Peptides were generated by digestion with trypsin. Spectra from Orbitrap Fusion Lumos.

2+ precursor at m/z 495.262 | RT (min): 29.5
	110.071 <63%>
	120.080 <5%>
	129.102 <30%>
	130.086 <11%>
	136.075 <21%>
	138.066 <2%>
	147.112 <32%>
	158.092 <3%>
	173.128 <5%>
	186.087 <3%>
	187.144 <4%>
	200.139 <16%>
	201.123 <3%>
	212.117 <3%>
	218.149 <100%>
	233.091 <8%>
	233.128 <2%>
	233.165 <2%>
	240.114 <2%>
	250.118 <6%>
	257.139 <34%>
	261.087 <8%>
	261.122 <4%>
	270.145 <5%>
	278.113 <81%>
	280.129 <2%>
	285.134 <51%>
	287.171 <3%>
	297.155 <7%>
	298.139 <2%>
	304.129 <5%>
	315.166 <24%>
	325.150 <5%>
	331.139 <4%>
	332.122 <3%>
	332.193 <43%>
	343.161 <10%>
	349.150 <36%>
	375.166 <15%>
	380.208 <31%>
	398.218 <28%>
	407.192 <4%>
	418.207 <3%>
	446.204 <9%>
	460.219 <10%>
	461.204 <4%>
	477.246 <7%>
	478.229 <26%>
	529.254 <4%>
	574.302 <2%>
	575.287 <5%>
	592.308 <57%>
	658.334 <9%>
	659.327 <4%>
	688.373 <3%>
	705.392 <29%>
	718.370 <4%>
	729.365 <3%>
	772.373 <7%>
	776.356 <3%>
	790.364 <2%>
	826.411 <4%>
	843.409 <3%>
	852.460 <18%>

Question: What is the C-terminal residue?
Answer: It is lysine (K).

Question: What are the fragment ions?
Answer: y1 +K 147.112, y2 +A 218.149, y3 +N 332.193, y5 +PY 592.308, y6 +I 705.392, y7 +F 852.460, b2 +HF 285.134, b3 +I 398.218, b5 +PY 658.334, b6 +N 772.373, b7 +A 843.409, y1-H2O 129.102, y1-NH3 130.086, y2-H2O 200.139, y2-NH3 201.123, y3-NH3 315.166, y4-H2O 477.246, y4-NH3 478.229, y5-NH3 575.287, b3-H2O 380.208, a2 257.139, internal-NA-CO 158.092, internal-NA 186.087, internal-PY-CO 233.128, internal-YN-CO 250.118, internal-PY 261.122, internal-YN 278.113, internal-YNA 349.150, internal-PYN 375.166, internal-PYNA 446.204, imm. H 110.071, imm. F 120.080, imm. Y 136.075

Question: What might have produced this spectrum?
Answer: HFIPYNAK
Confidence: high, 99%
Next best: -

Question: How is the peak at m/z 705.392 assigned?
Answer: Ion: y6. m/z: 705.392. Corresponds to the last 6 residues (IPYNAK), charge 1+.